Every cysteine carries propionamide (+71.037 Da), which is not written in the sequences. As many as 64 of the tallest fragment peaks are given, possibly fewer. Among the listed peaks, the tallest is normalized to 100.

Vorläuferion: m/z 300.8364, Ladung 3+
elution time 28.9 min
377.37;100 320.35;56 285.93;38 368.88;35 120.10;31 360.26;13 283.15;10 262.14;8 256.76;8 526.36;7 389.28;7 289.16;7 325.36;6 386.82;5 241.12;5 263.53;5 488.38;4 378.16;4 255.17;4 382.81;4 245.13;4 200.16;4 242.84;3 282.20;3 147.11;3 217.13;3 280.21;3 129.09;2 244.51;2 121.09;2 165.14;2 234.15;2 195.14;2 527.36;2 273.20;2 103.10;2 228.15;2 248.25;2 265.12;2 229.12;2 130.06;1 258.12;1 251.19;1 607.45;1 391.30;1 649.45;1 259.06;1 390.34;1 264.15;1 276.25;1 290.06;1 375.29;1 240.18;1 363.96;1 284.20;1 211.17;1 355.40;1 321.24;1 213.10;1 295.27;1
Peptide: FNIHLEK
Match confidence: very strong
Calculated monoisotopic mass: 899.4865 Da
Precursor mass error: +1.0 ppm
Share of listed intensity explained: 54%
Bonds covered: 5 of 6
Ion assignments:
377.37;100[y6++] 320.35;56[y5++] 285.93;38[none] 368.88;35[none] 120.10;31[imm. F] 360.26;13[none] 283.15;10[none] 262.14;8[b2] 256.76;8[b4++] 526.36;7[y4] 389.28;7[y3] 289.16;7[none] 325.36;6[none] 386.82;5[none] 241.12;5[none] 263.53;5[none] 488.38;4[none] 378.16;4[none] 255.17;4[none] 382.81;4[none] 245.13;4[b2-NH3] 200.16;4[none] 242.84;3[none] 282.20;3[none] 147.11;3[y1] 217.13;3[none] 280.21;3[none] 129.09;2[y1-H2O] 244.51;2[none] 121.09;2[none] 165.14;2[none] 234.15;2[a2] 195.14;2[none] 527.36;2[y4 13C] 273.20;2[none] 103.10;2[none] 228.15;2[none] 248.25;2[none] 265.12;2[none] 229.12;2[none] 130.06;1[none] 258.12;1[none] 251.19;1[none] 607.45;1[none] 391.30;1[none] 649.45;1[none] 259.06;1[none] 390.34;1[y3 13C] 264.15;1[none] 276.25;1[none] 290.06;1[none] 375.29;1[none] 240.18;1[none] 363.96;1[none] 284.20;1[none] 211.17;1[none] 355.40;1[none] 321.24;1[none] 213.10;1[none] 295.27;1[none]

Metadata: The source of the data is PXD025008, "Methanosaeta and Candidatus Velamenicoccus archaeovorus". Experimental condition: run type: fraction series; organism: Methanosaeta and Candidatus Velamenicoccus archaeovorus (enrichment culture); material: cells; medium: methanogenic medium with limonene as carbon source; extract: 10 000 S pellet (10kS cells); fraction: gel slice 02. Enzymatic digestion was performed using trypsin. Tandem mass spectra were obtained on LTQ Orbitrap Velos by means of CID fragmentation. MS2 resolution: low (0.5 m/z tolerance).